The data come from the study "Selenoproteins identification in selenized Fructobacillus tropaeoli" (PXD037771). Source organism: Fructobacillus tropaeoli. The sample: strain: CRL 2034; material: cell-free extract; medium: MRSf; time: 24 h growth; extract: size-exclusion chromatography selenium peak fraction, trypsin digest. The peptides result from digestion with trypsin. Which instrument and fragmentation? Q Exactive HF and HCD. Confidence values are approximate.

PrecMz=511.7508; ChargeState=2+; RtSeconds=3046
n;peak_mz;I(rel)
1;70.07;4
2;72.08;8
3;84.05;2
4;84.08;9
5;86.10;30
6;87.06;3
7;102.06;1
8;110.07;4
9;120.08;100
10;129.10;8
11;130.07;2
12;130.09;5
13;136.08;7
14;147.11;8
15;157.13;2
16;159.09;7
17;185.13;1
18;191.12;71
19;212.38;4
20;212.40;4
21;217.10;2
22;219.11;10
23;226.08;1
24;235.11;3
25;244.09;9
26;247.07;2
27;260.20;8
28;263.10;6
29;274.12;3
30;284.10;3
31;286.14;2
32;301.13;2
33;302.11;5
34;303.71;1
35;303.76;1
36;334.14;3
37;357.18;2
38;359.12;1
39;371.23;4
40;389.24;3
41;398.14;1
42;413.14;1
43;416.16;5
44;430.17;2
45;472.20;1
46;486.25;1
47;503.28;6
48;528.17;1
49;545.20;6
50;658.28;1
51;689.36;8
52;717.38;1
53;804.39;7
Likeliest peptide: AFDWNELK, very strong
PTMs: none
Calculated monoisotopic mass: 1021.4869 Da
Mass error: +0.1 ppm
Bonds covered: 6 of 7
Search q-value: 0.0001
Measured neutral mass: 1021.487 Da
Order not fixed by the main ion series: A1-F2
Assignments: y1 147.11, y2 260.20, y3 389.24, y4 503.28, y5 689.36, y6 804.39, b2 219.11, b3 334.14, y1-H2O 129.10, y1-NH3 130.09, y3-H2O 371.23, y4-NH3 486.25, a2 191.12, int. NE-H2O 226.08, int. FD-CO 235.11, int. NE 244.09, int. FD 263.10, int. DW-CO 274.12, int. WN 301.13, int. DW 302.11, int. NEL 357.18, int. DWN 416.16, int. WNE 430.17, int. DWNE 545.20, imm E-H2O 84.05, imm K-NH3 84.08, imm L/I 86.10, imm N 87.06, imm E 102.06, imm F 120.08, imm W 159.09